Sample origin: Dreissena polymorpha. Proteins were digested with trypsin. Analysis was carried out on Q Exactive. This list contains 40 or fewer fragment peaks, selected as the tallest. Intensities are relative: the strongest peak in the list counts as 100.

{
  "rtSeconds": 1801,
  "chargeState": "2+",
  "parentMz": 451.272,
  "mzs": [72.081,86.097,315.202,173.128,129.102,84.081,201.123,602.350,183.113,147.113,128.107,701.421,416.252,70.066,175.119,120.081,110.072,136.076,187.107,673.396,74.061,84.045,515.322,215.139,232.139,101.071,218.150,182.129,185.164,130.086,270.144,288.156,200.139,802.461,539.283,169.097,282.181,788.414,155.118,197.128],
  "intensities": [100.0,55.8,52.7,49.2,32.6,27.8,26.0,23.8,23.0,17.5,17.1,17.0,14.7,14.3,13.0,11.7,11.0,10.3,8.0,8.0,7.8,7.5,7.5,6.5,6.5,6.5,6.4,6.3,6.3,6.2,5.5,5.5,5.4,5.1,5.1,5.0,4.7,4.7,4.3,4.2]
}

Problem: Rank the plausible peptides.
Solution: VTVSVTPAK - 99%

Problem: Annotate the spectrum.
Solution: 70.066 Imm-P, 72.081 Imm-V, 74.061 Imm-T, 84.081 Imm-K-NH3, 129.102 y1-H2O, 130.086 y1-NH3, 147.113 y1, 169.097 int PA, 173.128 a2, 183.113 b2-H2O, 187.107 int VS, 200.139 y2-H2O, 201.123 b2, 218.150 y2, 270.144 int TPA, 282.181 b3-H2O, 288.156 int TVS, 315.202 y3, 416.252 y4, 515.322 y5, 602.350 y6, 701.421 y7, 802.461 y8

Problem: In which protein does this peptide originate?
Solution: Dolichyl-diphosphooligosaccharide--protein glycosyltransferase subunit 2 (DPMN_069810, A0A9D3YZQ2), residues 347 to 355.

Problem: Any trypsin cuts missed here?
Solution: No missed sites.